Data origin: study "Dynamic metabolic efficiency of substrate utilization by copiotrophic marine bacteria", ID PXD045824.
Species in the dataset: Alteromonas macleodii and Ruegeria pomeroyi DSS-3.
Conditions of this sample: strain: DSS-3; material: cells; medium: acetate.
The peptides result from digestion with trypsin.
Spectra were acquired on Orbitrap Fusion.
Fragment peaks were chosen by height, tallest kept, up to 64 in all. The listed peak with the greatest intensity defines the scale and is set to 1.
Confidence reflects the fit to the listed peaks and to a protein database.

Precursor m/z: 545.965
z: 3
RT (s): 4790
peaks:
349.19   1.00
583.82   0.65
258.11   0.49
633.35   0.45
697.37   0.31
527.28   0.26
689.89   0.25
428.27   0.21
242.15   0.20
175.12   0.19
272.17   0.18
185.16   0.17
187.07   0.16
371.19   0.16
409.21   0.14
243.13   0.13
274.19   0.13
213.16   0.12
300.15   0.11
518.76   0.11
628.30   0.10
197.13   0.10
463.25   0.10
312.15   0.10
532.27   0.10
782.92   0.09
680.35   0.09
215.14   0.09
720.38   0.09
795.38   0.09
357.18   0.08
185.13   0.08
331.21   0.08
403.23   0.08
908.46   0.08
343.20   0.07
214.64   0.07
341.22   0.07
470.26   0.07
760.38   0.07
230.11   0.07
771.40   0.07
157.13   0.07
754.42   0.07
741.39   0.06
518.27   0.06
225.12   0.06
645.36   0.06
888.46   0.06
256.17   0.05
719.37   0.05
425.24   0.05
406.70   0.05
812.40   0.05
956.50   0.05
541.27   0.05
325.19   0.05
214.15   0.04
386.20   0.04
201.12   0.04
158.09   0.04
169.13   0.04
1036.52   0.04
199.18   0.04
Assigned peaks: 158.09 is y1-NH3; 175.12 is y1; 185.16 is LV-CO internal; 187.07 is GE internal; 213.16 is LV internal; 214.15 is LQ-CO internal; 214.64 is y3^2+; 215.14 is EL-CO internal; 225.12 is EL-H2O internal; 230.11 is a3; 242.15 is LQ internal; 243.13 is EL internal; 258.11 is b3; 272.17 is y2; 300.15 is GEL internal; 341.22 is VLQ internal; 343.20 is a4; 349.19 is y6^2+; 357.18 is QID internal; 371.19 is b4; 406.70 is y7^2+; 428.27 is y3; 463.25 is y8^2+; 470.26 is b5; 518.27 is y9-H2O^2+; 518.76 is y9-NH3^2+; 527.28 is y9^2+; 583.82 is y10^2+; 633.35 is y11^2+; 680.35 is y6-NH3; 689.89 is y12^2+; 697.37 is y6; 754.42 is y13^2+; 782.92 is y14^2+; 795.38 is y7-NH3; 812.40 is y7; 908.46 is y8-NH3; 1036.52 is y9-NH3
Proposed peptides:
1. AGELVLQIDGPDRPR (very strong, 99%)
Formula: C70H118N22O23
Calculated monoisotopic mass: 1634.8740 Da
Matched intensity: 78%
Bond coverage: 12 of 14
Protein: ATP-dependent Clp protease, ATP-binding subunit ClpA (clpA, Q5LNN4)
Residues: 749-763
Taxon: Ruegeria pomeroyi
Observed mass: 1634.873 Da